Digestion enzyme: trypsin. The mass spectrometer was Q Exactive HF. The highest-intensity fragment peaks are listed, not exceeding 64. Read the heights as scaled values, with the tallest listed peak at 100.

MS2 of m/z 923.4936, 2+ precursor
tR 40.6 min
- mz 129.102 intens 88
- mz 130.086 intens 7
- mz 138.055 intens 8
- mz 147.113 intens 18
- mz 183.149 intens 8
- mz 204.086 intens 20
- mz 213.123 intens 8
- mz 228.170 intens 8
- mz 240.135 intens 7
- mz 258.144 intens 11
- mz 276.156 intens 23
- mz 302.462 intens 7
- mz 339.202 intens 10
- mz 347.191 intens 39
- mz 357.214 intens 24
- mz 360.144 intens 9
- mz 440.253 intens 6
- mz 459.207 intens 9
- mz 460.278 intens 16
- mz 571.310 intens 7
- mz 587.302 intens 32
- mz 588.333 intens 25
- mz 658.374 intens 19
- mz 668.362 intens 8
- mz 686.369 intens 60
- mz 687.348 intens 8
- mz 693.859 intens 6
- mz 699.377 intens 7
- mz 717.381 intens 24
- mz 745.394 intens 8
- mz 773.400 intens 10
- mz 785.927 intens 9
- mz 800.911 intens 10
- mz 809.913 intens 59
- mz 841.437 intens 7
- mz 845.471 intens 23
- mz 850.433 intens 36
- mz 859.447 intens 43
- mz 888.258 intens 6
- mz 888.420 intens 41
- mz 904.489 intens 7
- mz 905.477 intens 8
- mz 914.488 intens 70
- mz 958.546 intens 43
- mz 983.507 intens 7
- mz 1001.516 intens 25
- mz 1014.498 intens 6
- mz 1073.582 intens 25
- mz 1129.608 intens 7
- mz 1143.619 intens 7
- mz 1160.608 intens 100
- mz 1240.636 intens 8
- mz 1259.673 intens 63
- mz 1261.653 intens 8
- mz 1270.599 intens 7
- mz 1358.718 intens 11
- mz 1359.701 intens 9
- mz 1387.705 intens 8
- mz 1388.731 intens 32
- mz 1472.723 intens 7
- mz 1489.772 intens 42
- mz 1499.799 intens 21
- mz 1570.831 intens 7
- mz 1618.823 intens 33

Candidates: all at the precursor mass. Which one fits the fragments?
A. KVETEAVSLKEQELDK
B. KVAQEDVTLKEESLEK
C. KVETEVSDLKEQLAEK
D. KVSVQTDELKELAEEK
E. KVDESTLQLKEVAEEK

Answer: C, KVETEVSDLKEQLAEK. Matched b and y fragment ions: 12 for A, 10 for B, 30 for C, 9 for D and 11 for E.

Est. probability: 0.99
Peak annotations: y1-H2O = 129.102 | y1-NH3 = 130.086 | y1 = 147.113 | b2 = 228.170 | y2-H2O = 258.144 | y2 = 276.156 | b3-H2O = 339.202 | y3 = 347.191 | b3 = 357.214 | b4-H2O = 440.253 | internal VETE = 459.207 | y4 = 460.278 | y5-NH3 = 571.310 | b5 = 587.302 | y5 = 588.333 | a6 = 658.374 | b6-H2O = 668.362 | b6 = 686.369 | b12²⁺ = 693.859 | y6-H2O = 699.377 | y6 = 717.381 | y13²⁺ = 745.394 | b7 = 773.400 | b14²⁺ = 785.927 | y14-H2O²⁺ = 800.911 | y14²⁺ = 809.913 | b15-H2O²⁺ = 841.437 | y7 = 845.471 | b15²⁺ = 850.433 | y15²⁺ = 859.447 | b8 = 888.420 | prec-H2O²⁺ = 914.488 | y8 = 958.546 | b9-H2O = 983.507 | b9 = 1001.516 | y9 = 1073.582 | b10 = 1129.608 | y10 = 1160.608 | b11-H2O = 1240.636 | y11 = 1259.673 | y12 = 1388.731 | y13-NH3 = 1472.723 | y13 = 1489.772 | b13 = 1499.799 | b14 = 1570.831 | y14 = 1618.823